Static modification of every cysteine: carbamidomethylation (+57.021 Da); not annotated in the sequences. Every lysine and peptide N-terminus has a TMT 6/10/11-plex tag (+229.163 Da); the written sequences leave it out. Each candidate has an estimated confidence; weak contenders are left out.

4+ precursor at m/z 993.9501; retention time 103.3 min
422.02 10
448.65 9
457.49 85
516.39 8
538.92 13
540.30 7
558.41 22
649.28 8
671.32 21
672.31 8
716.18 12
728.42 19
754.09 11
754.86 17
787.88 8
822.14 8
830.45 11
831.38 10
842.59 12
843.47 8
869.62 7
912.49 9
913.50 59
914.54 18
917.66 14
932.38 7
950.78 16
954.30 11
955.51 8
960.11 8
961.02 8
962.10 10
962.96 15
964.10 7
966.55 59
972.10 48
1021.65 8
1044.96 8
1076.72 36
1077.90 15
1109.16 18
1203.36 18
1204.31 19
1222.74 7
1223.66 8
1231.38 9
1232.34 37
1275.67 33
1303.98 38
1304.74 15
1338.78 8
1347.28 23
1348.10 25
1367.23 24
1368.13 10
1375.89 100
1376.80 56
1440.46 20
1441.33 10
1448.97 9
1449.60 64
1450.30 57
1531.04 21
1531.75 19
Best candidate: AVSALGNAYFGSGSGPITLDDVECSGTESTLWQCR with a calcium ion in place of two protons (+37.947 Da) (unlocalised)
ID confidence: 0.40
Also possible: another sequence or form (prob. 0.60)
Fragment annotation:
422.02 10 unassigned
448.65 9 unassigned
457.49 85 b8 2+
516.39 8 unassigned
538.92 13 unassigned
540.30 7 unassigned
558.41 22 b4
649.28 8 y4
671.32 21 b5
672.31 8 b5 iso1
716.18 12 unassigned
728.42 19 b6
754.09 11 unassigned
754.86 17 unassigned
787.88 8 unassigned
822.14 8 unassigned
830.45 11 unassigned
831.38 10 unassigned
842.59 12 b7
843.47 8 unassigned
869.62 7 unassigned
912.49 9 unassigned
913.50 59 b8
914.54 18 b8 iso1
917.66 14 unassigned
932.38 7 y7-H2O
950.78 16 unassigned
954.30 11 unassigned
955.51 8 unassigned
960.11 8 unassigned
961.02 8 unassigned
962.10 10 unassigned
962.96 15 unassigned
964.10 7 unassigned
966.55 59 unassigned
972.10 48 unassigned
1021.65 8 unassigned
1044.96 8 unassigned
1076.72 36 b9
1077.90 15 b9 iso1
1109.16 18 unassigned
1203.36 18 y20 2+
1204.31 19 unassigned
1222.74 7 y21-H2O 2+
1223.66 8 b10
1231.38 9 y21 2+
1232.34 37 unassigned
1275.67 33 unassigned
1303.98 38 y23 2+
1304.74 15 unassigned
1338.78 8 unassigned
1347.28 23 y24 2+
1348.10 25 unassigned
1367.23 24 unassigned
1368.13 10 unassigned
1375.89 100 y25 2+
1376.80 56 unassigned
1440.46 20 unassigned
1441.33 10 unassigned
1448.97 9 unassigned
1449.60 64 y26 2+
1450.30 57 unassigned
1531.04 21 y27 2+
1531.75 19 unassigned

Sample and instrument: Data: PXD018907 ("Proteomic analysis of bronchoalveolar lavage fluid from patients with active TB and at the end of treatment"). The material is from Homo sapiens. Experimental condition: material: bronchoalveolar lavage fluid supernatant; mixed groups: active TB pretreatment and end of treatment in one TMT set; extract: albumin and IgG depleted, C18 StageTip fractionated peptides; fraction: fraction 6. Protein cleavage by trypsin. The mass spectrometer used was Orbitrap Fusion Lumos, with CID as the fragmentation method. Fragment masses are of low resolution, good to about 0.5 m/z.